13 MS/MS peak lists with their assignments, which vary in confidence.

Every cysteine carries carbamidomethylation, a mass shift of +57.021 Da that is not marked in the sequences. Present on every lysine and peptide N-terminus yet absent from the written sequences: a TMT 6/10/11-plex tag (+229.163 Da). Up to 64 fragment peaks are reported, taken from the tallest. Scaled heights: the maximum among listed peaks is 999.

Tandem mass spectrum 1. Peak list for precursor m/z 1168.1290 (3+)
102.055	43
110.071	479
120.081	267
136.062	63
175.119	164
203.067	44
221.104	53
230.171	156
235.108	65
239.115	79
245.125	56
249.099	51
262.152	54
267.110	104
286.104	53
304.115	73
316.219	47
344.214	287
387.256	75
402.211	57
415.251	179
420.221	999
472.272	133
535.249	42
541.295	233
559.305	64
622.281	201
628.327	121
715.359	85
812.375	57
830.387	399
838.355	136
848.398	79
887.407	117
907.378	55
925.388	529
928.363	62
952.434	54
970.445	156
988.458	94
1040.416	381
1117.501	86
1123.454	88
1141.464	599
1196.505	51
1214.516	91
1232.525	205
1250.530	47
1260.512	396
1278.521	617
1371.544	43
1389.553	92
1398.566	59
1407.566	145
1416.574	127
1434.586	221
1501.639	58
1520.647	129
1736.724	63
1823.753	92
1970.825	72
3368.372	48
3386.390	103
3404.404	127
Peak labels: y_1 +R = 175.119 | y_2 +S = 262.152 | y_4 +GT = 420.221 | y_5 +D = 535.249 | y_6 +S = 622.281 | y_8 +SE = 838.355 | y_9 +S = 925.388 | y_10 +D = 1040.416 | y_11 +T = 1141.464 | y_12 +H = 1278.521 | y_13 +E = 1407.566 | y_14 +L = 1520.647 | y_16 +TD = 1736.724 | y_17 +S = 1823.753 | y_18 +F = 1970.825 | b_1 +N = 344.214 | b_2 +A = 415.251 | b_3 +G = 472.272 | b_4 +S = 559.305 | b_7 +S[Phospho]SD = 928.363 | y_2-NH3 = 245.125 | y_4-H2O = 402.211 | y_9-H2O = 907.378 | y_11-H2O = 1123.454 | y_12-H2O = 1260.512 | y_13-H2O = 1389.553 | b_4-H2O = 541.295 | b_5-H3PO4 = 628.327 | b_6-H3PO4 = 715.359 | b_7-H3PO4 = 830.387 | b_8-H3PO4 = 887.407 | b_9-H3PO4 = 988.458 | b_10-H3PO4 = 1117.501 | b_11-H3PO4 = 1232.525 | b_13-H3PO4 = 1434.586 | a_1 = 316.219 | a_2 = 387.256 | int(SD) = 203.067 | int(HT-H2O) = 221.104 | int(FS) = 235.108 | int(HT) = 239.115 | int(EH-H2O) = 249.099 | int(EH) = 267.110 | int(STD-H2O) = 286.104 | int(STD) = 304.115 | E immonium = 102.055 | H immonium = 110.071 | F immonium = 120.081 | whole tag = 230.171
What it could be:
#1 NAGSS[Phospho]SDGTEDSDFSTDLEHTDSSESDGTSR 70%
#2 NAGSSS[Phospho]DGTEDSDFSTDLEHTDSSESDGTSR 20%
Positional isomers that this scan does not fully resolve.
Organism: Homo sapiens | Neutral mass: 3501.365 Da

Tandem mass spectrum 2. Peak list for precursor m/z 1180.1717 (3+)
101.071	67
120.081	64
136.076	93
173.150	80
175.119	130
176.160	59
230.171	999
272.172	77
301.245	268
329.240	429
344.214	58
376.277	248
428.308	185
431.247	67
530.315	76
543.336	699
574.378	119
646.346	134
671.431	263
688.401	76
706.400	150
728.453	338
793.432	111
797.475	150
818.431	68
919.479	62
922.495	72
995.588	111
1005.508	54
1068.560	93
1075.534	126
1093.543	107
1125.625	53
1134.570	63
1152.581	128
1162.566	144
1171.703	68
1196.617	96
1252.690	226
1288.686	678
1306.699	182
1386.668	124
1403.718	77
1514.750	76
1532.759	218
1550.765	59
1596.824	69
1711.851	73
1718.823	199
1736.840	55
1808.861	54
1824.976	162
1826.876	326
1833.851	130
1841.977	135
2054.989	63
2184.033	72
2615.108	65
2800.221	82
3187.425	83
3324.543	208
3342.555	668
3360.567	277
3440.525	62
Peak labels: y_1 +K = 376.277 | y_3 +PT = 574.378 | y_4 +P = 671.431 | y_5 +G = 728.453 | y_10 = 1386.668 | b_1 +V = 329.240 | b_2 +V = 428.308 | b_3 +D = 543.336 | b_4 +Y = 706.400 | b_5 +S = 793.432 | b_7 +QF = 1068.560 | b_8 +Q = 1196.617 | y_6-H3PO4 = 797.475 | y_9-H3PO4 = 1125.625 | y_10-H3PO4 = 1288.686 | y_11-H3PO4 = 1403.718 | y_12-H3PO4 = 1532.759 | y_14-H3PO4 = 1718.823 | y_15-H3PO4 = 1833.851 | a_1 = 301.245 | Q immonium = 101.071 | F immonium = 120.081 | Y immonium = 136.076 | whole tag = 230.171
What it could be:
#1 VVDYSQFQES[Phospho]DDADEDYGRDS[Phospho]GPPTK 99%
Share of listed intensity explained: 55% | Organism: Homo sapiens | Neutral mass: 3537.493 Da

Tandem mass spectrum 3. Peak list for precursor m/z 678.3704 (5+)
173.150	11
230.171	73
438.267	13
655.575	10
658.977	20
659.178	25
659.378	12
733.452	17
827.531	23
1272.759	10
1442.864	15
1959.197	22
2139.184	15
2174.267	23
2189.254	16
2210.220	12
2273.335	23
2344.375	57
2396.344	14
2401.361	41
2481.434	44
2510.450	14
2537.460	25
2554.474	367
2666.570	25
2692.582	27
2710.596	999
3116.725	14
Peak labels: y_5 = 827.531 | b_14 = 2139.184 | b_15 +A = 2210.220 | whole tag = 230.171
What it could be:
#1 KFSGFSAKPNNSGEAPSS[Phospho]PTPKR 45%
#2 KFSGFSAKPNNSGEAPS[Phospho]SPTPKR 10%
#3 something else 45%
Positional isomers that this scan does not fully resolve.
Neutral mass: 3386.816 Da

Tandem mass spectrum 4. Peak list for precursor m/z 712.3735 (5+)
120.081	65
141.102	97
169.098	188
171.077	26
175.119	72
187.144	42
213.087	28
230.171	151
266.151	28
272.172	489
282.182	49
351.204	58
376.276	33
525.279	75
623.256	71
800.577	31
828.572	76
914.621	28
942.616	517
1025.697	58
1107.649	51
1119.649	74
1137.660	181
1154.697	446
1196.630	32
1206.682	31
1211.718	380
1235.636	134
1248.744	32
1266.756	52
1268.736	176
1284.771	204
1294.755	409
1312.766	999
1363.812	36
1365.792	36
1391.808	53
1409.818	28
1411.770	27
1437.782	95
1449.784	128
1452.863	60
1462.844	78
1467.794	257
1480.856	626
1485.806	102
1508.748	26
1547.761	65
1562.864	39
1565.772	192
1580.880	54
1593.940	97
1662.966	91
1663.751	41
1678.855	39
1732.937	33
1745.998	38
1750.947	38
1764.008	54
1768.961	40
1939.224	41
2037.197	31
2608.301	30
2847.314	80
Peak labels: y_1 +R = 175.119 | y_2 +P = 272.172 | y_5 +PSS[Phospho] = 623.256 | y_9 = 1235.636 | y_13 = 1663.751 | b_4 = 828.572 | b_5 +N = 942.616 | b_7 +PD = 1154.697 | b_8 +G = 1211.718 | b_9 +T = 1312.766 | b_10 +P = 1409.818 | b_11 +A = 1480.856 | b_12 +L = 1593.940 | y_5-H3PO4 = 525.279 | y_12-H3PO4 = 1508.748 | y_13-H3PO4 = 1565.772 | y_14-H3PO4 = 1678.855 | b_7-NH3 = 1137.660 | b_9-H2O = 1294.755 | b_10-H2O = 1391.808 | b_11-H2O = 1462.844 | b_13-H2O = 1662.966 | b_14-H2O = 1764.008 | a_4 = 800.577 | a_5 = 914.621 | a_9 = 1284.771 | a_11 = 1452.863 | int(PA-CO) = 141.102 | int(PA) = 169.098 | int(PD) = 213.087 | int(PAL) = 282.182 | F immonium = 120.081 | whole tag = 230.171
What it could be:
#1 AKGLNPDGTPALSTLGGFS[Phospho]PASKPSS[Phospho]PR 90%
#2 AKGLNPDGTPALSTLGGFS[Phospho]PASKPS[Phospho]SPR 5%
Positional isomers that this scan does not fully resolve.
Share of listed intensity explained: 77% | Organism: Homo sapiens | Neutral mass: 3556.831 Da

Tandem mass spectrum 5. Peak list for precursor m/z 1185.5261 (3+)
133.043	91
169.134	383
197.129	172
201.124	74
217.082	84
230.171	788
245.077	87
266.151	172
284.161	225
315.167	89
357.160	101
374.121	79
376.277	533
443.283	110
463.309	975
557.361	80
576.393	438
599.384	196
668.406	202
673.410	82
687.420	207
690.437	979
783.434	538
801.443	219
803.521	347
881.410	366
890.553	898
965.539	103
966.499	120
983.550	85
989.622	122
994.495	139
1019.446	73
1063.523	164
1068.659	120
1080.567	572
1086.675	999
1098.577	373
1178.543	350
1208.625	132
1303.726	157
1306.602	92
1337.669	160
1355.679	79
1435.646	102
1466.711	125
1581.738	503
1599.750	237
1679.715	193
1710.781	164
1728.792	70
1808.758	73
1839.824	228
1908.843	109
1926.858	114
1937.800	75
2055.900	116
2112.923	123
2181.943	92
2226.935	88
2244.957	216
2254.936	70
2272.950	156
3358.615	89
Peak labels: y_1 +K = 376.277 | y_2 +S = 463.309 | y_3 +L = 576.393 | y_4 +N = 690.437 | y_5 +I = 803.521 | y_6 +S = 890.553 | y_7 +V = 989.622 | y_8 +P = 1086.675 | y_10 +GC = 1303.726 | b_2 +NV = 443.283 | b_3 +R = 599.384 | b_5 +S[Phospho]D = 881.410 | b_6 +I = 994.495 | y_4-NH3 = 673.410 | y_8-H2O = 1068.659 | b_4-H3PO4 = 668.406 | b_5-H3PO4 = 783.434 | b_7-H3PO4 = 1063.523 | b_8-H3PO4 = 1178.543 | b_9-H3PO4 = 1306.602 | b_10-H3PO4 = 1435.646 | b_12-H3PO4 = 1679.715 | b_13-H3PO4 = 1808.758 | b_14-H3PO4 = 1937.800 | a_6 = 966.499 | int(PV-CO) = 169.134 | int(PV) = 197.129 | int(SI) = 201.124 | int(ES) = 217.082 | int(ED) = 245.077 | int(PVS-H2O) = 266.151 | int(PVS) = 284.161 | int(SIN) = 315.167 | int(CPV) = 357.160 | int(EED) = 374.121 | C(cam) immonium = 133.043 | whole tag = 230.171
What it could be:
#1 NVRS[Phospho]DIS[Phospho]DQEEDEESEGCPVSINLSK 70%
#2 NVRS[Phospho]DISDQEEDEES[Phospho]EGCPVSINLSK 30%
Positional isomers that this scan does not fully resolve.
Organism: Homo sapiens | Neutral mass: 3553.556 Da

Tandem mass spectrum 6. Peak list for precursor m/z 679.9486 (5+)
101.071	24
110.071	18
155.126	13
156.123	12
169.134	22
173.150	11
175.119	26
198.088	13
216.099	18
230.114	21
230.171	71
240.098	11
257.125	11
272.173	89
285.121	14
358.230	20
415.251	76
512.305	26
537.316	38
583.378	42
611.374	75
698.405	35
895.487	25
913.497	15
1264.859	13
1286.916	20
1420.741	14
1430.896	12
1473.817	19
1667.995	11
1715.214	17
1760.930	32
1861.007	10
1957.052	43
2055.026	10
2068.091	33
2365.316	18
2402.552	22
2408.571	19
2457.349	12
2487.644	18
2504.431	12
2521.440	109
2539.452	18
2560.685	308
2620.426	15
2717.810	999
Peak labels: y_1 +R = 175.119 | y_2 +P = 272.173 | y_16 = 2055.026 | b_1 +Q = 358.230 | b_2 +G = 415.251 | b_3 +P = 512.305 | b_4 +V = 611.374 | b_5 +S = 698.405 | b_7 +QS = 913.497 | y_5-H3PO4 = 537.316 | y_11-H3PO4 = 1473.817 | y_14-H3PO4 = 1760.930 | y_16-H3PO4 = 1957.052 | b_7-H2O = 895.487 | b_12-H2O = 1420.741 | a_4 = 583.378 | Q immonium = 101.071 | H immonium = 110.071 | whole tag = 230.171
What it could be:
#1 QGPVSQSATQQPVTADKQQGHEPVS[Phospho]PR 90%
Share of listed intensity explained: 28% | Organism: Homo sapiens | Neutral mass: 3394.707 Da

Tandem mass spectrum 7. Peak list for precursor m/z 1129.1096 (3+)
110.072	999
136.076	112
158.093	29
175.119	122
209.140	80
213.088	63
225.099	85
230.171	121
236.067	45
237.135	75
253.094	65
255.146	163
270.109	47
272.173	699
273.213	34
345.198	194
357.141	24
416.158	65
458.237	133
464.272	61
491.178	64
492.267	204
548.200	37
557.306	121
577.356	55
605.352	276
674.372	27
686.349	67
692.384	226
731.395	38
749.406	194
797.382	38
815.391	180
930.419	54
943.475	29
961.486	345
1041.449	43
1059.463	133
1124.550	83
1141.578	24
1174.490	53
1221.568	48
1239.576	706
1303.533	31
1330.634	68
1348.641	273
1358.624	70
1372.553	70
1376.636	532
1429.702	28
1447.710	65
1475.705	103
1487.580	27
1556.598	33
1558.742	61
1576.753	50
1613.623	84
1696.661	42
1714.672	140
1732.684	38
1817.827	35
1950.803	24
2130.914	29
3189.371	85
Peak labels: y_1 +R = 175.119 | y_2 +P = 272.173 | y_4 +GE = 458.237 | y_5 +V = 557.306 | y_6 +E = 686.349 | y_7 +E = 815.391 | y_8 +D = 930.419 | y_9 +E = 1059.463 | y_10 +D = 1174.490 | y_11 +E = 1303.533 | b_1 +D = 345.198 | b_2 +F = 492.267 | b_3 +L = 605.352 | b_4 +S = 692.384 | b_5 +G = 749.406 | b_7 +PD = 961.486 | b_8 +Y = 1124.550 | b_9 +D = 1239.576 | b_10 +H = 1376.636 | b_11 +V = 1475.705 | b_12 +T = 1576.753 | y_1-NH3 = 158.093 | y_2-NH3 = 255.146 | y_7-H2O = 797.382 | y_9-H2O = 1041.449 | y_12-H3PO4 = 1372.553 | y_13-H3PO4 = 1487.580 | b_4-H2O = 674.372 | b_5-H2O = 731.395 | b_7-H2O = 943.475 | b_9-H2O = 1221.568 | b_10-H2O = 1358.624 | b_12-H2O = 1558.742 | b_15-H3PO4 = 1817.827 | a_2 = 464.272 | a_3 = 577.356 | a_10 = 1348.641 | a_11 = 1447.710 | int(HV-CO) = 209.140 | int(PD) = 213.088 | int(DH-CO) = 225.099 | int(HV) = 237.135 | int(DH) = 253.094 | int(GPD) = 270.109 | int(SGPD) = 357.141 | int(YDH) = 416.158 | int(PDYD) = 491.178 | H immonium = 110.072 | Y immonium = 136.076 | whole tag = 230.171
What it could be:
#1 DFLSGPDYDHVTGS[Phospho]DS[Phospho]EDEDEEVGEPR 90%
#2 DFLSGPDYDHVT[Phospho]GSDS[Phospho]EDEDEEVGEPR 10%
Positional isomers that this scan does not fully resolve.
Share of listed intensity explained: 91% | Organism: Homo sapiens | Neutral mass: 3384.307 Da

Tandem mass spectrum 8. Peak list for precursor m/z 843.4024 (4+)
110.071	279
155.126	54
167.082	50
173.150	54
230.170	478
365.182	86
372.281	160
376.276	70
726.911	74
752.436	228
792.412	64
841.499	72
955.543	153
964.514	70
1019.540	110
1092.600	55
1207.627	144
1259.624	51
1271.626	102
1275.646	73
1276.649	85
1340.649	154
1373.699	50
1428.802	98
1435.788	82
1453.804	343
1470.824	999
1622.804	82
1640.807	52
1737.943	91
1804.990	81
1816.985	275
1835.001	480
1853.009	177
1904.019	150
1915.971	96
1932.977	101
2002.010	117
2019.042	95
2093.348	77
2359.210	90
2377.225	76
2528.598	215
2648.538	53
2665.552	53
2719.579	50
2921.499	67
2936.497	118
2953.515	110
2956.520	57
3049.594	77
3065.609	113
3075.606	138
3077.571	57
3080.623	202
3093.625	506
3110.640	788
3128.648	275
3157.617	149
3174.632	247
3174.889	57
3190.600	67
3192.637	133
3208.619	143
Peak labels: y_1 +K = 376.276 | y_5 = 752.436 | y_7 +PD = 964.514 | y_11 = 1470.824 | y_15 = 1932.977 | b_5 = 792.412 | b_7 +LN = 1019.540 | b_9 +HD = 1271.626 | y_11-NH3 = 1453.804 | y_11-H2O²⁺ = 726.911 | y_14-H3PO4 = 1737.943 | y_15-H3PO4 = 1835.001 | y_16-H3PO4 = 2002.010 | b_6-CH4SO = 841.499 | b_7-CH4SO = 955.543 | b_8-CH4SO = 1092.600 | b_9-CH4SO = 1207.627 | b_10-H3PO4 = 1340.649 | H immonium = 110.071 | whole tag = 230.170
What it could be:
#1 M[Oxidation]ITNSLNHDS[Phospho]PPST[Phospho]PPRRPDTSTSK 70%
#2 M[Oxidation]ITNSLNHDS[Phospho]PPS[Phospho]TPPRRPDTSTSK 20%
Positional isomers that this scan does not fully resolve.
Organism: Homo sapiens | Neutral mass: 3369.580 Da

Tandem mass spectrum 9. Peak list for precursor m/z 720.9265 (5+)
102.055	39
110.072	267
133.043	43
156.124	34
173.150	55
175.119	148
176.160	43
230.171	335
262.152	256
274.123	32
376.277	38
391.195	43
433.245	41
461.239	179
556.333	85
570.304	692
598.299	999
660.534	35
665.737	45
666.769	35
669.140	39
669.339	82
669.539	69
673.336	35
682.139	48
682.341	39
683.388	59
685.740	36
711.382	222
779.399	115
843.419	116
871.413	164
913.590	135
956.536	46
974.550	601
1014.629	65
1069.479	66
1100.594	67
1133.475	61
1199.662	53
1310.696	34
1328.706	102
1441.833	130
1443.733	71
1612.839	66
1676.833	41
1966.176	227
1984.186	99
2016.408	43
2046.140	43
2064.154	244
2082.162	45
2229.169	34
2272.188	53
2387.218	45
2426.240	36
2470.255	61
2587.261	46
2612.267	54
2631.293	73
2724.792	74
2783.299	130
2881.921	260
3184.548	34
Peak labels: y_1 +R = 175.119 | y_2 +S = 262.152 | y_3 +E = 391.195 | y_6 +PKE = 974.550 | b_2 +CA = 461.239 | b_3 +H = 598.299 | b_4 +L = 711.382 | b_5 +C = 871.413 | b_7 +M[Oxidation]D = 1133.475 | b_10 +SVK = 1676.833 | y_6-H2O = 956.536 | y_8-H3PO4 = 1100.594 | y_9-H3PO4 = 1199.662 | y_10-H3PO4 = 1328.706 | y_11-H3PO4 = 1443.733 | b_7-CH4SO = 1069.479 | b_10-CH4SO = 1612.839 | a_2 = 433.245 | a_3 = 570.304 | a_4 = 683.388 | a_5 = 843.419 | int(LC) = 274.123 | E immonium = 102.055 | H immonium = 110.072 | C(cam) immonium = 133.043 | whole tag = 230.171
What it could be:
#1 CAHLCM[Oxidation]DSVKTS[Phospho]DDEVGS[Phospho]PKEESR 55%
#2 CAHLCM[Oxidation]DSVKT[Phospho]SDDEVGS[Phospho]PKEESR 30%
#3 CAHLCM[Oxidation]DS[Phospho]VKTSDDEVGS[Phospho]PKEESR 10%
Positional isomers that this scan does not fully resolve.
Organism: Homo sapiens | Neutral mass: 3599.596 Da

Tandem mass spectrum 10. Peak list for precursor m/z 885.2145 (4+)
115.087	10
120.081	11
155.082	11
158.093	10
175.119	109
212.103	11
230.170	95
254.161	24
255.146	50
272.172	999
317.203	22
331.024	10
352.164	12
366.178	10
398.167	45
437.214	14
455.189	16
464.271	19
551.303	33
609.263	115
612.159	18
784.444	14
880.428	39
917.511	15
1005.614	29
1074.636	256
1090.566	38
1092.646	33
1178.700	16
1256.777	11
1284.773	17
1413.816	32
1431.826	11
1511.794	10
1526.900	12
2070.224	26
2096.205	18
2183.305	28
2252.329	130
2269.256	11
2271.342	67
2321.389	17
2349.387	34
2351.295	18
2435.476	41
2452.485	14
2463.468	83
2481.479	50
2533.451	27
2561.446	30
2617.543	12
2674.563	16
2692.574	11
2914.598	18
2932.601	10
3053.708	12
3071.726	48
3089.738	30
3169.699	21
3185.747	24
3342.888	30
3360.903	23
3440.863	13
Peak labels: y_1 +R = 175.119 | y_2 +P = 272.172 | y_10 = 880.428 | y_12 +PL = 1090.566 | b_1 +S = 317.203 | b_2 +F = 464.271 | b_3 +S = 551.303 | b_5 +PK = 1005.614 | b_9 = 1511.794 | y_1-NH3 = 158.093 | y_2-H2O = 254.161 | y_2-NH3 = 255.146 | b_6-H3PO4 = 1074.636 | b_8-H3PO4 = 1284.773 | b_9-H3PO4 = 1413.816 | b_10-H3PO4 = 1526.900 | b_13-H3PO4 = 2070.224 | b_14-H3PO4 = 2183.305 | int(PG) = 155.082 | int(PGG) = 212.103 | int(PGGPG) = 366.178 | int(PGAGD) = 398.167 | int(PGGPGA) = 437.214 | F immonium = 120.081 | whole tag = 230.170
What it could be:
#1 SFSPKS[Phospho]PLELGEKLS[Phospho]PLPGGPGAGDPR 99%
Share of listed intensity explained: 64% | Organism: Homo sapiens | Neutral mass: 3536.829 Da

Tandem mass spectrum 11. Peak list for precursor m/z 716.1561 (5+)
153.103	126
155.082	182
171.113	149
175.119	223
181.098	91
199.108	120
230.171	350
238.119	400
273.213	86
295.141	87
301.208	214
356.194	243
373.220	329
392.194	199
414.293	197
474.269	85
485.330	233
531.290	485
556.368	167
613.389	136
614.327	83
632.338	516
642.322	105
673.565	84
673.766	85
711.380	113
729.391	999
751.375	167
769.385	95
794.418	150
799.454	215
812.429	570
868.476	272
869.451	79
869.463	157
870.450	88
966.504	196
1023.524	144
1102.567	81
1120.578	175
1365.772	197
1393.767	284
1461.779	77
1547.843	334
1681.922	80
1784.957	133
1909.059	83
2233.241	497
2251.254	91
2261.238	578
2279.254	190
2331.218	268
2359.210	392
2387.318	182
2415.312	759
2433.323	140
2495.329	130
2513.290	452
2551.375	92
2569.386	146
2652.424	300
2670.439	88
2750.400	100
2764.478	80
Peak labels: y_1 +R = 175.119 | y_3 +PT = 373.220 | y_4 +T = 474.269 | y_5 +G = 531.290 | y_6 +T = 632.338 | y_7 +P = 729.391 | b_1 +A = 301.208 | b_2 +L = 414.293 | b_3 +A = 485.330 | b_4 +A = 556.368 | b_5 +G = 613.389 | b_7 +AD = 799.454 | b_19 = 2359.210 | b_21 +PG = 2513.290 | y_3-NH3 = 356.194 | y_6-H2O = 614.327 | y_7-H2O = 711.380 | y_8-H3PO4 = 812.429 | y_9-H3PO4 = 869.451 | y_10-H3PO4 = 966.504 | y_11-H3PO4 = 1023.524 | y_12-H3PO4 = 1120.578 | b_8-H3PO4 = 868.476 | b_13-H3PO4 = 1681.922 | b_15-H3PO4 = 1909.059 | b_19-H3PO4 = 2261.238 | b_21-H3PO4 = 2415.312 | b_23-H3PO4 = 2569.386 | b_24-H3PO4 = 2750.400 | a_1 = 273.213 | a_19 = 2331.218 | int(PG) = 155.082 | int(PT-CO) = 171.113 | int(PT-H2O) = 181.098 | int(PT) = 199.108 | whole tag = 230.171 | y_9-H3PO4 13C = 870.450
What it could be:
#1 ALAAGADS[Phospho]PKTEEARPSPAPGPGT[Phospho]PTGTPTR 85%
#2 ALAAGADSPKTEEARPS[Phospho]PAPGPGT[Phospho]PTGTPTR 5%
#3 ALAAGADSPKT[Phospho]EEARPSPAPGPGT[Phospho]PTGTPTR 5%
Positional isomers that this scan does not fully resolve.
Share of listed intensity explained: 68% | Organism: Homo sapiens | Neutral mass: 3575.744 Da

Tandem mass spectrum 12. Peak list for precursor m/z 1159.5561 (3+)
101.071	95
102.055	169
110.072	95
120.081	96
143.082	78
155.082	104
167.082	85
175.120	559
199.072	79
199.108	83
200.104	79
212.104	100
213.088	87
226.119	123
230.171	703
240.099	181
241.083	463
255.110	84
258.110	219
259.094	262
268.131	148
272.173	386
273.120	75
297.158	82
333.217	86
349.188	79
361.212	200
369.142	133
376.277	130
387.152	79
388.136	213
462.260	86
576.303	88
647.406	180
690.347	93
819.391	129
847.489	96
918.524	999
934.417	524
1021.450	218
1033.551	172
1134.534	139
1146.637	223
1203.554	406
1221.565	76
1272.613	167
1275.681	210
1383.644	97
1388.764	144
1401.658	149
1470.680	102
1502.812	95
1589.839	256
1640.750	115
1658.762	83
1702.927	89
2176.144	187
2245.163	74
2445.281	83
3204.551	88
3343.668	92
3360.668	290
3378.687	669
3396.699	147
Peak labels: y_1 +R = 175.120 | y_3 +KD = 647.406 | y_5 +AE = 847.489 | y_6 +A = 918.524 | y_7 +D = 1033.551 | y_8 +L = 1146.637 | y_9 +E = 1275.681 | y_10 +L = 1388.764 | y_11 +N = 1502.812 | y_12 +S = 1589.839 | y_13 +L = 1702.927 | y_18 = 2176.144 | b_1 +M = 361.212 | b_2 +T = 462.260 | b_3 +N = 576.303 | b_4 +N = 690.347 | b_5 +E = 819.391 | b_6 +D = 934.417 | b_7 +S = 1021.450 | b_8 +L = 1134.534 | y_2-NH3 = 273.120 | y_19-H3PO4 = 2245.163 | y_21-H3PO4 = 2445.281 | b_9-H3PO4 = 1203.554 | b_11-H3PO4 = 1401.658 | b_26-H3PO4 = 3204.551 | a_1 = 333.217 | int(AA) = 143.082 | int(PT) = 199.108 | int(DAA) = 258.110 | int(DAAE) = 387.152 | E immonium = 102.055 | whole tag = 230.171
What it could be:
#1 MTNNEDSLS[Phospho]PTSSTLSNLELDAAEKDR 55%
#2 MTNNEDSLSPT[Phospho]SSTLSNLELDAAEKDR 15%
#3 MTNNEDSLSPTSS[Phospho]TLSNLELDAAEKDR 15%
#4 MTNNEDSLSPTSST[Phospho]LSNLELDAAEKDR 10%
Positional isomers that this scan does not fully resolve.
Organism: Homo sapiens | Neutral mass: 3475.646 Da

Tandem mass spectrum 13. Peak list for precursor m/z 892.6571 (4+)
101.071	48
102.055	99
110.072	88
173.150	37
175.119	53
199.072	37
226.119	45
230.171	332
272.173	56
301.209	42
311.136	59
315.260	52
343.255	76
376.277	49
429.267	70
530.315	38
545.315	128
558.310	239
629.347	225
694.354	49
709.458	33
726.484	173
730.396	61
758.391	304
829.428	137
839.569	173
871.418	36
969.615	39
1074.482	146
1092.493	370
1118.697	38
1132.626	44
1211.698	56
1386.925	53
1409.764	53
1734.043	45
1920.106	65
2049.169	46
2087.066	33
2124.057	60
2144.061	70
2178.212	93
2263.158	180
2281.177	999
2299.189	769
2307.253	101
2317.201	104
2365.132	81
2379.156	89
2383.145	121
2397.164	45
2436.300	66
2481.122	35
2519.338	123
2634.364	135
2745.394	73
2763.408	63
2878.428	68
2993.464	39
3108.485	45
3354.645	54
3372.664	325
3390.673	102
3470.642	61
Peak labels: y_1 +R = 175.119 | y_2 +P = 272.173 | y_4 +PK = 726.484 | y_5 +L = 839.569 | y_8 +NEE = 1211.698 | b_1 +I = 343.255 | b_3 +SD = 545.315 | b_8 = 1092.493 | y_4-NH3 = 709.458 | y_10-H3PO4 = 1409.764 | b_8-H2O = 1074.482 | a_1 = 315.260 | Q immonium = 101.071 | E immonium = 102.055 | H immonium = 110.072 | whole tag = 230.171
What it could be:
#1 ISDSESEDPPRHQAS[Phospho]DS[Phospho]ENEELPKPR 55%
#2 ISDS[Phospho]ESEDPPRHQASDS[Phospho]ENEELPKPR 15%
#3 ISDSES[Phospho]EDPPRHQASDS[Phospho]ENEELPKPR 10%
#4 something else 20%
Positional isomers that this scan does not fully resolve.
Neutral mass: 3566.599 Da

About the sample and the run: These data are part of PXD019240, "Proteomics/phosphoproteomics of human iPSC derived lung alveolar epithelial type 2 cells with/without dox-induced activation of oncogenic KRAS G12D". Species of origin: Homo sapiens. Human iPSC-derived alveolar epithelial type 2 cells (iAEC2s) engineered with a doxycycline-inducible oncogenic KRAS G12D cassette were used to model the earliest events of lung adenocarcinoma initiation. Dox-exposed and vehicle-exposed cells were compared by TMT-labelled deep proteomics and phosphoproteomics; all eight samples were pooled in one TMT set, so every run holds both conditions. Digestion protease: trypsin. Instrument for these spectra: Q Exactive HF-X. Fragments with a clear isotope pattern were recalculated as singly charged ions.